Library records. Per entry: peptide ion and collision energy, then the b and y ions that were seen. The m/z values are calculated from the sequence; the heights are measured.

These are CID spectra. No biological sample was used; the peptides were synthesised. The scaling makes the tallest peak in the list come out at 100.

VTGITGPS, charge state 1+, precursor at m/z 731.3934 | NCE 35
258.145 4 (b(3)), 260.124 6 (y(3)), 361.172 72 (y(4))
371.229 7 (b(4)), 472.277 35 (b(5)), 474.256 8 (y(5))
529.298 100 (b(6)), 531.277 32 (y(6)), 626.351 11 (b(7))
632.325 9 (y(7))

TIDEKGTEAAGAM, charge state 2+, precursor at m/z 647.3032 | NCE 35
215.139 8 (b(2)), 221.095 4 (y(2)), 278.117 10 (y(3))
330.166 3 (b(3)), 349.154 7 (y(4)), 373.190 2 (b(7)++)
420.191 12 (y(5)), 459.209 7 (b(4)), 473.230 2 (b(9)++)
482.724 6 (y(10)++), 508.748 6 (b(10)++), 537.259 35 (b(11)++)
540.237 14 (y(11)++), 549.234 12 (y(6)), 572.778 100 (b(12)++)
587.304 9 (b(5)), 596.779 52 (y(12)++), 707.303 15 (y(8))
745.373 12 (b(7)), 835.398 6 (y(9)), 874.415 22 (b(8))
945.452 20 (b(9)), 964.440 9 (y(10)), 1016.490 45 (b(10))
1073.511 13 (b(11)), 1079.467 50 (y(11)), 1144.548 16 (b(12))

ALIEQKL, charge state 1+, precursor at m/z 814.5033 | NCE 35
260.197 7 (y(2)), 298.213 12 (b(3)), 388.255 17 (y(3))
427.255 25 (b(4)), 517.298 21 (y(4)), 555.314 100 (b(5))
630.382 26 (y(5)), 683.409 91 (b(6)), 743.466 6 (y(6))

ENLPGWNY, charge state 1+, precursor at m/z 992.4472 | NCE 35
482.203 1 (y(3)), 636.278 100 (y(5)), 697.330 13 (b(6))
749.362 15 (y(6)), 811.373 11 (b(7))

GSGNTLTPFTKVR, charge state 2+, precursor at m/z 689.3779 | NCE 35
274.187 3 (y(2)), 316.125 2 (b(4)), 374.229 1 (y(6)++)
402.282 5 (y(3)), 417.173 3 (b(5)), 424.753 2 (y(7)++)
481.295 2 (y(8)++), 503.330 5 (y(4)), 530.257 4 (b(6))
531.819 5 (y(9)++), 588.840 9 (y(10)++), 617.351 12 (y(11)++)
631.305 7 (b(7)), 650.398 3 (y(5)), 660.867 16 (y(12)++)
747.451 100 (y(6)), 848.499 68 (y(7)), 875.426 2 (b(9))
961.583 27 (y(8)), 1062.631 10 (y(9)), 1203.637 5 (b(12))

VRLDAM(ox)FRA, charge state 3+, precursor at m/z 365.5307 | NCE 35
185.134 1 (b(3)++), 197.116 5 (y(3)++), 242.648 6 (b(4)++)
246.156 9 (y(2)), 256.177 6 (b(2)), 270.634 34 (y(4)++)
278.166 6 (b(5)++), 306.152 43 (y(5)++), 351.684 70 (b(6)++)
393.224 100 (y(3)), 420.208 11 (y(7)++), 425.218 5 (b(7)++)
484.288 26 (b(4)), 498.258 6 (y(8)++), 503.269 15 (b(8)++)
540.260 9 (y(4)), 555.325 28 (b(5)), 611.297 1 (y(5))
702.360 1 (b(6))

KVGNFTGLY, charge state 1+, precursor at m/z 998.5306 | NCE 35
399.235 3 (b(4)), 453.234 6 (y(4)), 546.303 12 (b(5))
600.303 3 (y(5)), 647.351 17 (b(6)), 704.373 11 (b(7))
771.367 5 (y(7)), 817.457 100 (b(8)), 870.436 7 (y(8))

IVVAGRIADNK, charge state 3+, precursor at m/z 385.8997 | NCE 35
147.113 1 (y(1)), 213.160 14 (b(2)), 261.156 6 (y(2))
312.228 3 (b(3)), 355.240 2 (b(7)++), 358.706 5 (y(6)++)
376.183 5 (y(3)), 422.735 10 (y(8)++), 447.220 3 (y(4))
448.272 4 (b(9)++), 472.270 100 (y(9)++), 505.293 6 (b(10)++)
521.804 9 (y(10)++)

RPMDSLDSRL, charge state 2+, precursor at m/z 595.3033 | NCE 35
254.161 2 (b(2)), 375.235 95 (y(3)), 385.202 1 (b(3))
500.229 25 (b(4)), 517.253 2 (y(9)++), 529.756 14 (b(9)++)
587.261 19 (b(5)), 690.378 21 (y(6)), 700.345 2 (b(6))
805.405 2 (y(7)), 815.372 100 (b(7)), 902.404 1 (b(8))
936.445 1 (y(8)), 1033.498 5 (y(9))

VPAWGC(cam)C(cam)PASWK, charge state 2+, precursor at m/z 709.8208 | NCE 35
268.166 5 (b(3)), 333.192 4 (y(2)), 420.224 5 (y(3))
454.245 7 (b(4)), 483.202 2 (y(8)++), 511.266 2 (b(5))
576.242 11 (y(9)++), 588.314 12 (y(5)), 611.760 5 (y(10)++)
660.287 100 (y(11)++), 671.297 2 (b(6)), 748.345 7 (y(6))
831.328 6 (b(7)), 908.375 12 (y(7)), 965.397 65 (y(8))
999.418 7 (b(9)), 1086.450 7 (b(10)), 1151.476 27 (y(9))
1222.513 22 (y(10)), 1272.529 6 (b(11)), 1319.566 2 (y(11))

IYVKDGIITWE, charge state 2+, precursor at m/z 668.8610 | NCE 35
277.155 27 (b(2)), 334.140 41 (y(2)), 376.223 10 (b(3))
435.187 36 (y(3)), 451.771 10 (b(8)++), 481.253 1 (y(8)++)
502.295 6 (b(9)++), 504.318 6 (b(4)), 530.787 5 (y(9)++)
548.271 42 (y(4)), 595.334 44 (b(10)++), 612.319 9 (y(10)++)
619.345 7 (b(5)), 661.356 1 (y(5)), 676.366 3 (b(6))
718.377 2 (y(6)), 789.451 62 (b(7)), 833.404 11 (y(7))
902.535 100 (b(8)), 961.499 32 (y(8)), 1003.582 82 (b(9))
1060.567 73 (y(9)), 1189.662 11 (b(10)), 1223.631 4 (y(10))